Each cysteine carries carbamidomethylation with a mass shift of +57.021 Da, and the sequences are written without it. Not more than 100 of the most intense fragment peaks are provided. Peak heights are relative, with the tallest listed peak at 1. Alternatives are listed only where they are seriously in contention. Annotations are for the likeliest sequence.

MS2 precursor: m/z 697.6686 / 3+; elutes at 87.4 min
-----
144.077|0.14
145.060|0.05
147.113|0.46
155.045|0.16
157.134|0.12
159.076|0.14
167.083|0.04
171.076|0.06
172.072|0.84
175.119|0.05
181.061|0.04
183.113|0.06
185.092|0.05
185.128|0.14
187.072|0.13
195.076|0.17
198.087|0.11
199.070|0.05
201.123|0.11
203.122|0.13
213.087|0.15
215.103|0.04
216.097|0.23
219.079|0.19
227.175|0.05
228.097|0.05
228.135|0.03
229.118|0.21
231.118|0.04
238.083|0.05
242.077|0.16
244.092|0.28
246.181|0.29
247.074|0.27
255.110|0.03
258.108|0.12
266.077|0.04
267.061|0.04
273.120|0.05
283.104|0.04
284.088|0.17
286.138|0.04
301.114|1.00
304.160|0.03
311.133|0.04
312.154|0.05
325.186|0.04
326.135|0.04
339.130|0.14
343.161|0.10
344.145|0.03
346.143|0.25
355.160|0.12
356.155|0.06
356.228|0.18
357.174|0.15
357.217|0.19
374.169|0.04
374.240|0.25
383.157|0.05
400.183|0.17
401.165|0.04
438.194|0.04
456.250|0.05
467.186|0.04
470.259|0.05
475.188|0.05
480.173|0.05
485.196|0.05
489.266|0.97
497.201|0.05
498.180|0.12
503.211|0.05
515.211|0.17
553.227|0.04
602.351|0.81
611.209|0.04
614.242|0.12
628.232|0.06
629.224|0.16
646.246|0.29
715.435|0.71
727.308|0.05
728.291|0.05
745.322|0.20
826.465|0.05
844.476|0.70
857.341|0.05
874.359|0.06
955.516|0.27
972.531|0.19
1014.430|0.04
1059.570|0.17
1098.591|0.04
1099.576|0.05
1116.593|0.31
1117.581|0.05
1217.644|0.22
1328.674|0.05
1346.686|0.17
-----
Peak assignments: 147.113 y(1); 246.181 y(2); 374.240 y(3); 489.266 y(4); 602.351 y(5); 715.435 y(6); 844.476 y(7); 972.531 y(8); 1059.570 y(9); 1116.593 y(10); 1217.644 y(11); 1346.686 y(12); 172.072 b(2); 301.114 b(3); 400.183 b(4); 515.211 b(5); 646.246 b(6); 745.322 b(7); 874.359 b(8); 356.228 y(3)-H2O; 357.217 y(3)-NH3; 826.465 y(7)-H2O; 955.516 y(8)-NH3; 1328.674 y(12)-H2O; 155.045 b(2)-NH3; 283.104 b(3)-H2O; 284.088 b(3)-NH3; 383.157 b(4)-NH3; 497.201 b(5)-H2O; 498.180 b(5)-NH3; 629.224 b(6)-NH3; 727.308 b(7)-H2O; 728.291 b(7)-NH3; 857.341 b(8)-NH3; 144.077 a(2); 273.120 a(3); 145.060 GS internal; 159.076 TG internal; 187.072 GE internal; 198.087 SQ-H2O internal; 201.123 EV-CO internal; 203.122 MV-CO internal; 215.103 VD internal; 216.097 SQ internal; 219.079 DM-CO internal; 227.175 LI internal; 228.135 QV internal; 229.118 EV internal; 231.118 MV internal; 244.092 DQ internal; 247.074 DM internal; 258.108 QE internal; 286.138 GEV internal; 326.135 EVD-H2O internal; 343.161 DQV internal; 344.145 EVD internal; 346.143 VDM internal; 357.174 IDQ internal; 374.169 TGSQ internal; 401.165 GEVD internal; 470.259 LIDQ internal; 475.188 EVDM internal
Hits:
1) NGEVDMVETGSQELIDQVK (99%)
Elemental formula: C86H143N23O35S
Calculated monoisotopic mass: 2089.9838 Da
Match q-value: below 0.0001

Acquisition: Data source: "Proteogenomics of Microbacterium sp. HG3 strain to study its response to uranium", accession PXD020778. Species of origin: Microbacterium sp. The sample: strain: HG3. The digestion used trypsin. Mass spectrometer used: Q Exactive HF.